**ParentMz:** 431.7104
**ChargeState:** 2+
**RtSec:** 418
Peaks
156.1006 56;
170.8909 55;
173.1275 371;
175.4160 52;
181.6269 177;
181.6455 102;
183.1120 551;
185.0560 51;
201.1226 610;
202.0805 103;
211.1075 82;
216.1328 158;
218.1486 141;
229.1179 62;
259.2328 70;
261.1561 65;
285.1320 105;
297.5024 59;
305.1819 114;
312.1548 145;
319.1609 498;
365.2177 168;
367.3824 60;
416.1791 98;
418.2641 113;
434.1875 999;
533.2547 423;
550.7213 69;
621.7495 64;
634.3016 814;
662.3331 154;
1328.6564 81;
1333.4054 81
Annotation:
mz,ion
201.12,a(2)
211.11,b(2)-H2O
229.12,b(2)
312.15,b(3)-H2O
319.16,y(3)
416.18,y(4)-H2O
434.19,y(4)
533.25,y(5)
634.30,y(6)
Proposed sequence: EVTVDGDK
Match confidence: 99%
Error: -2.0 ppm; Intensity explained: 55%; Bond coverage: 4 of 7

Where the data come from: This one is from Saccharomyces cerevisiae. The sample: strain: BY4741; material: isolated vacuoles; genotype: wild type; time: stationary phase. Proteolysis was carried out with trypsin. For these measurements the instrument was Orbitrap Eclipse and fragmentation was done by HCD.